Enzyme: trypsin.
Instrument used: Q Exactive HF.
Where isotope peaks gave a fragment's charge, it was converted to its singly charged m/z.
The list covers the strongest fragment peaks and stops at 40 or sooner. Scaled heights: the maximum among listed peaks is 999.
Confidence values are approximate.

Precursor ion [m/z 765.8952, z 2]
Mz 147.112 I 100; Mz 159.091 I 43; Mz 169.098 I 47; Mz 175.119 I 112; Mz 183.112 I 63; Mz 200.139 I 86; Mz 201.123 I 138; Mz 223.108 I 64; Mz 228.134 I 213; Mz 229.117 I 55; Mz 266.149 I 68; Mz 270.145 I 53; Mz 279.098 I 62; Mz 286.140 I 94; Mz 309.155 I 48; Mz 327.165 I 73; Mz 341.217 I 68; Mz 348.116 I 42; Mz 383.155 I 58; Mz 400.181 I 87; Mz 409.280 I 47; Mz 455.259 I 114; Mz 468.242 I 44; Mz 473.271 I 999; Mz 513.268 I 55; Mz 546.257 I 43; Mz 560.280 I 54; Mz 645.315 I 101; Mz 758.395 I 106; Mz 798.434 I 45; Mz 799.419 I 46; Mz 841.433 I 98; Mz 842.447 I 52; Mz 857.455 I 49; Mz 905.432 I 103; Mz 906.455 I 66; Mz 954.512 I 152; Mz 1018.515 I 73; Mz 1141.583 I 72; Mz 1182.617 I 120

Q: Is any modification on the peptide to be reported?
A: Modified: yes (oxidation on M7).

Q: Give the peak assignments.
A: y1 (147.112), y5 (473.271), y7 (645.315), y8 (758.395), y9 (905.432), y10 (1018.515), b3 (286.140), b4 (400.181), b5 (513.268), y2-H2O (200.139), y2-NH3 (201.123), y5-H2O (455.259), y9-CH4SO (841.433), b4-NH3 (383.155), internal IN (228.134), internal DI (229.117), internal PGTA (327.165), internal INL (341.217)

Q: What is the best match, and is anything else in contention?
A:
  GDINLLM(ox)LGDPGTAK, 99%

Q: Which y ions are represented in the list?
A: y1, y5, y7, y8, y9 and y10.

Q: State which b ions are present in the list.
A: b3, b4 and b5.

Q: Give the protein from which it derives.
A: DNA replication licensing factor MCM5 (MCM5, P33992), residues 373 to 387.